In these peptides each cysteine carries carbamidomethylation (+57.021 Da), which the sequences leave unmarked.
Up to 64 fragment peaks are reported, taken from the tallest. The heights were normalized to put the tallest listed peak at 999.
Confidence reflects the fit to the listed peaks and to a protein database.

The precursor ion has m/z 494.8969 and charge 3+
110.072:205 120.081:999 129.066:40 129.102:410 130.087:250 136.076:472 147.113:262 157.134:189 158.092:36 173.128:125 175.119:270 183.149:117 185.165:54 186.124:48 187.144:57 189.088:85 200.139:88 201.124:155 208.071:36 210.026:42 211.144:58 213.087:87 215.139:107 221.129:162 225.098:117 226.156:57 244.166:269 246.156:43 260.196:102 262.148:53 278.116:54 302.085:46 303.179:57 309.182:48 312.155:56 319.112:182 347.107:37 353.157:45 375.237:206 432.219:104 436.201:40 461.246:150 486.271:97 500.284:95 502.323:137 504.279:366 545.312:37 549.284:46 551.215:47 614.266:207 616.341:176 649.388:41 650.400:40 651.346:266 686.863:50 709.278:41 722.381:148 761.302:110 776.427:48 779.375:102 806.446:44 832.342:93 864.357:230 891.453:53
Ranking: {"SHQFGGM[Oxidation]AFELSR": "high"}
Modified residues: oxidation on M7; Formula: C64H95N19O20S; Theoretical neutral mass: 1481.6721 Da; Error: -2.2 ppm; Backbone bonds with an ion: 9 of 12; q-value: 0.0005; Taxon: Helicobacter pylori; Stretches of unproven order: S1-H2, F4-G6
Annotated peaks: 110.072 imm(H); 120.081 imm(F); 158.092 y1-NH3; 175.119 y1; 225.098 b2; 262.148 y2; 353.157 b3; 375.237 y3; 486.271 y4-H2O; 504.279 y4; 614.266 b6; 651.346 y5; 722.381 y6; 761.302 b7; 832.342 b8

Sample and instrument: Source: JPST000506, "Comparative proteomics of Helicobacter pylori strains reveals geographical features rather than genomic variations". Sample details: organism: Helicobacter pylori. Digest: trypsin.